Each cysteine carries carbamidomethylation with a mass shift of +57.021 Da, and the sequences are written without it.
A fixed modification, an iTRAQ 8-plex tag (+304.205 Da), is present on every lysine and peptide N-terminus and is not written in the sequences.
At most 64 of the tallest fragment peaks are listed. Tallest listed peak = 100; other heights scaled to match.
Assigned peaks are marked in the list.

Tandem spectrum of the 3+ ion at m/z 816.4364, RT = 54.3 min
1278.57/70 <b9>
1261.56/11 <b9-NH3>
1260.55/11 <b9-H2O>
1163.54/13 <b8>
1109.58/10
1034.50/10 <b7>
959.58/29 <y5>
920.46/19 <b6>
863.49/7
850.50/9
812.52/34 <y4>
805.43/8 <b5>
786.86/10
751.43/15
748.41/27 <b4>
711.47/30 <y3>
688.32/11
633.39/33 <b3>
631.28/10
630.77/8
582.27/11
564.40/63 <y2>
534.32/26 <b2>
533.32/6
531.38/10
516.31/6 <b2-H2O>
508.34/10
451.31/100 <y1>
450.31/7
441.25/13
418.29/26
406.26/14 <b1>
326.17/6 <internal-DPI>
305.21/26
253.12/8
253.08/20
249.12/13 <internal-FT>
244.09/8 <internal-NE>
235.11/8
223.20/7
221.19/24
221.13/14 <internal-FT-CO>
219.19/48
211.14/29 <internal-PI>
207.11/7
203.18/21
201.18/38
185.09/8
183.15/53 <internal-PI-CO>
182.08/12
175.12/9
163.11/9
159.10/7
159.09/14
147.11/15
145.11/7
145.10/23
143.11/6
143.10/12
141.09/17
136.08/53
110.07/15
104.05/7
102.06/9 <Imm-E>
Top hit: TQVN(deam)GDNEDPIFTFLK, probability 0.99
Modified residues: deamidation on N4; Formula: C96[13C]14H171N25[15N]2O35; Precursor error: +1.3 ppm; Share of listed intensity explained: 52%; Backbone bonds with an ion: 14 of 15; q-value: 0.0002; Protein match: Glutathione peroxidase (C7M84_020518, A0A423SBU9); Residues: 58-73; Stretches of unproven order: P10-I11

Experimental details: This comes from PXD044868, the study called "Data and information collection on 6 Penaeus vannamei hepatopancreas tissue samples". Species of origin: Penaeus vannamei. Conditions of this sample: material: hepatopancreas; treatment: white spot syndrome virus infection; time: 12 h post infection. Protease: trypsin. The experiment used Q Exactive HF as its mass spectrometer.